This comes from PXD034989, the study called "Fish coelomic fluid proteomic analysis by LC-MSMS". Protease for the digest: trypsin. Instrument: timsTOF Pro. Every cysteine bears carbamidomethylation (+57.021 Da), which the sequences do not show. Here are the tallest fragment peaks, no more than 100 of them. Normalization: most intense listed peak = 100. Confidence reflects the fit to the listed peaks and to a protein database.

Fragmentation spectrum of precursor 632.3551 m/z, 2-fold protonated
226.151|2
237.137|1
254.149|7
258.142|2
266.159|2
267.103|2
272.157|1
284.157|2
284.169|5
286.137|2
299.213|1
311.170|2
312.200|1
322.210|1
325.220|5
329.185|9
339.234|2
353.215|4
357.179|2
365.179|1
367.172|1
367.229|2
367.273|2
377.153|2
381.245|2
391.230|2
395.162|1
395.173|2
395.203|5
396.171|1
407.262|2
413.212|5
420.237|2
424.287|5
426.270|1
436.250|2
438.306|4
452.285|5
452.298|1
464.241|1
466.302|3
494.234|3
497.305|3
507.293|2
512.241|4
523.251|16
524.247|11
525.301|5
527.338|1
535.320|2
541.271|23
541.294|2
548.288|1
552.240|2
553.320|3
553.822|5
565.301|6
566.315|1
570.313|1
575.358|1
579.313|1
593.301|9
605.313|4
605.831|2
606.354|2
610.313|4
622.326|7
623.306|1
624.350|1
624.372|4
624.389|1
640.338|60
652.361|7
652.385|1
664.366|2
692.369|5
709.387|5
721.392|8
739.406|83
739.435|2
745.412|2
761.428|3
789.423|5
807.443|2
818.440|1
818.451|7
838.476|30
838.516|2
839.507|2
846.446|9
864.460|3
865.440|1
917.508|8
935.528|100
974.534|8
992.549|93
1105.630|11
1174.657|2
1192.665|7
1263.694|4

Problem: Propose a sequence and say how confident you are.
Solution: ASLGPVVVQEHK (almost certain)

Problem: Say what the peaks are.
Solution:
935.528 → y8
992.549 → y9
739.406 → y6
640.338 → y5
838.476 → y7
541.271 → y4
524.247 → y4-NH3
1105.630 → y10
329.185 → b4
721.392 → y6-H2O
974.534 → y9-H2O
622.326 → y5-H2O
652.361 → internal PVVVQE
254.149 → b3-H2O
1192.665 → y11
525.301 → b6
284.169 → y2
395.203 → y3-H2O
413.212 → y3
353.215 → internal GPVV
1263.694 → precursor
624.372 → b7
553.320 → y10^2+
494.234 → internal VQEH
497.305 → a6
606.354 → b7-H2O
1174.657 → y11-H2O
507.293 → b6-H2O
311.170 → b4-H2O
357.179 → internal VQE
258.142 → internal SLG
266.159 → y2-H2O
426.270 → internal VVVQ
272.157 → b3